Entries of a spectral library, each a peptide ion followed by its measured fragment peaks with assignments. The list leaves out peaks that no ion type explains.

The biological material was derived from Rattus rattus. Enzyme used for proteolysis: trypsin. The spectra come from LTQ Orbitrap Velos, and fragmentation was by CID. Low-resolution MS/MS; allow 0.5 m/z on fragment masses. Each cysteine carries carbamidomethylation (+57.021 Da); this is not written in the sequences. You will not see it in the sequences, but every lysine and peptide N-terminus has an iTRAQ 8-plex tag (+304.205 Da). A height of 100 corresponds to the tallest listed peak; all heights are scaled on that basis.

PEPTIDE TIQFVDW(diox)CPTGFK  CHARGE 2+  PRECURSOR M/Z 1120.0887
406.4=17 = b(1)+,
451.3=35 = y(1)+,
501.4=13 = b(2)-H2O+,
519.3=22 = b(2)+,
598.4=10 = y(2)+,
647.5=49 = b(3)+,
648.5=16 = b(3)+ iso1,
655.5=26 = y(3)+,
766.6=13 = a(4)+,
794.5=48 = b(4)+,
795.6=17 = b(4)+ iso1,
853.6=51 = y(5)+,
854.7=23 = y(5)+ iso1,
893.6=44 = b(5)+,
894.6=17 = b(5)+ iso1,
1008.6=100 = b(6)+,
1009.6=49 = b(6)+ iso1,
1013.6=25 = y(6)+,
1014.8=10 = y(6)+ iso1,
1214.6=45 = y(7)-NH3+,
1215.6=37 = y(7)-NH3+ iso1,
1226.7=20 = b(7)+,
1231.6=67 = y(7)+,
1232.6=45 = y(7)+ iso1,
1346.6=43 = y(8)+,
1347.7=28 = y(8)+ iso1,
1358.7=17 = a(8)+,
1386.6=35 = b(8)+,
1387.6=36 = b(8)+ iso1,
1445.8=25 = y(9)+,
1446.7=15 = y(9)+ iso1,
1567.8=12 = b(10)-NH3+,
1584.8=10 = b(10)+,
1592.7=35 = y(10)+,
1593.7=32 = y(10)+ iso1,
1641.7=11 = b(11)+,
1702.9=17 = y(11)-H2O+,
1703.8=23 = y(11)-NH3+,
1704.8=23 = y(11)-NH3+ iso1,
1720.9=10 = y(11)+,
1788.9=37 = b(12)+,
1789.8=36 = b(12)+ iso1,
1834.0=17 = y(12)+
Match confidence: fairly confident, 90%